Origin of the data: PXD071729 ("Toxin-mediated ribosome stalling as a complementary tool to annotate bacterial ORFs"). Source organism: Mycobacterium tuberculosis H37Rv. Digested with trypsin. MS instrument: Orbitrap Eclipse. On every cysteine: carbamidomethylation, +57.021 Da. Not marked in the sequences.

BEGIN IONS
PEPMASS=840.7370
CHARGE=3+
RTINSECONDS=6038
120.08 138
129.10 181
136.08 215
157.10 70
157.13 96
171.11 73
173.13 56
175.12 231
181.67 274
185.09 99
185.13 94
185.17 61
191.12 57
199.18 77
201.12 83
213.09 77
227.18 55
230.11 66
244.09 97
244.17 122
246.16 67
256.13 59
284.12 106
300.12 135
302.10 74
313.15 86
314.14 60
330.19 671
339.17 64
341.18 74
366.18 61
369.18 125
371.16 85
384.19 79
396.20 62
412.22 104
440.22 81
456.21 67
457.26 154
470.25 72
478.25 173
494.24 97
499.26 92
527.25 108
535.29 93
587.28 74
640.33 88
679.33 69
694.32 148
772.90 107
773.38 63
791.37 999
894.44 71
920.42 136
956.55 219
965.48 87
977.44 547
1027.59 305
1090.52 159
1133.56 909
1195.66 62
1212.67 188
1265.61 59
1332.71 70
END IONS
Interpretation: IASPDGVAFASIDGELGEPSEMTAR
Match confidence: 90%
Elemental formula: C107H170N28O40S; Monoisotopic mass: 2519.1850 Da; Precursor error: +1.7 ppm; Share of listed intensity explained: 41%; From protein: Protein Rv2993c (Rv2993c, I6Y276); Location: 6-30; Species: Mycobacterium tuberculosis; Residues whose order the peaks leave open: I1-A2, S3-V7, A8-E15, S20-E21, M22-T23
Ion assignments:
120.08 → immonium F
157.13 → a2
175.12 → y1
185.13 → b2
244.17 → a3
246.16 → y2
256.13 → internal ASP
284.12 → internal GEP
300.12 → internal SPD
302.10 → internal DGE
314.14 → internal EPS
369.18 → internal PDGV
371.16 → internal ASPD
396.20 → y7++
440.22 → internal PDGVA
478.25 → y4
587.28 → internal PDGVAF
640.33 → b7
694.32 → y6
791.37 → y7
920.42 → y8
977.44 → y9
1090.52 → y10
Likely also present: GATTALVYLSPDAKPAATGLESTMR (3+), giving b3 230.11, y4 494.24, y8 894.44, y9 965.48, y11 1133.56